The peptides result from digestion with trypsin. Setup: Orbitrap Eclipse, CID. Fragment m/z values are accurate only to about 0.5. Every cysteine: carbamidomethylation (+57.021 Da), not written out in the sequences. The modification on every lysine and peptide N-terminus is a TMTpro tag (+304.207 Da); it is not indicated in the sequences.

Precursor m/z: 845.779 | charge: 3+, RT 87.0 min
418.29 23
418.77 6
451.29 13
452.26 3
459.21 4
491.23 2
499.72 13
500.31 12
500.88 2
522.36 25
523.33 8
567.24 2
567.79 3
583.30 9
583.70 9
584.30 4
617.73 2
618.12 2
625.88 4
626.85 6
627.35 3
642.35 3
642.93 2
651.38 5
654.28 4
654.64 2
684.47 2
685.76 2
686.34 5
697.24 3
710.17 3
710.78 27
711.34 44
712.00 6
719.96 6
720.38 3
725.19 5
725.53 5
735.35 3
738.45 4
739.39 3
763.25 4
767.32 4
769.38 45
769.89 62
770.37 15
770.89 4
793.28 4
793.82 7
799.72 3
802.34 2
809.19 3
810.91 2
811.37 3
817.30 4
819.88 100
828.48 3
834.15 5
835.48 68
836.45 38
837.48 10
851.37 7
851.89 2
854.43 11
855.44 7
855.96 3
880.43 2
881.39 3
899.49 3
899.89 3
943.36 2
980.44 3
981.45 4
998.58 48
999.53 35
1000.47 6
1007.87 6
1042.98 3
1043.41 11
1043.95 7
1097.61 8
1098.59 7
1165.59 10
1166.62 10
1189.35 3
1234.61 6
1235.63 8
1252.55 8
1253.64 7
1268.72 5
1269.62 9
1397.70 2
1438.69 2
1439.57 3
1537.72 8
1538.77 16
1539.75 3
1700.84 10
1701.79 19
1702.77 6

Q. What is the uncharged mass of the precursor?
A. The calculation (m/z − 1.00728) × 3 returns 2534.315 Da.

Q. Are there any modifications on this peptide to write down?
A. No reportable modification.

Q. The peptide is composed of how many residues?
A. A total of 17 residues.

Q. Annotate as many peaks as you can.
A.
451.29 y1 +K
522.36 y2 +A
651.38 y3 +E
738.45 y4 +S
835.48 y5 +P
418.29 y5++
998.58 y6 +Y
499.72 y6++
1097.61 y7 +V
642.35 y8++ +W
735.35 y10++ +VS
654.28 b3 +YAD
854.43 b5 +LS
1165.59 b8 +PDV
583.70 b8++
1252.55 b9 +S
626.85 b9++
1438.69 b10 +W
719.96 b10++
1537.72 b11 +V
769.89 b11++
1700.84 b12 +Y
899.49 b13++ +P
1043.41 b16++ +SEA
1234.61 b9-H2O
711.34 b10-H2O++
452.26 y1 13C
523.33 y2 13C
836.45 y5 13C
855.44 b5 13C
999.53 y6 13C
1098.59 y7 13C
1253.64 b9 13C
1439.57 b10 13C

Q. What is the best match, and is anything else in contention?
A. {"YADLSPDVSWVYPSEAK": "99%"}

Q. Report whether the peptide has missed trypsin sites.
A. Missed cleavages: none.

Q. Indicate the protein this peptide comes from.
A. Secreted protein (KY5_3374c, A0A291Q9U0), residues 92 to 108.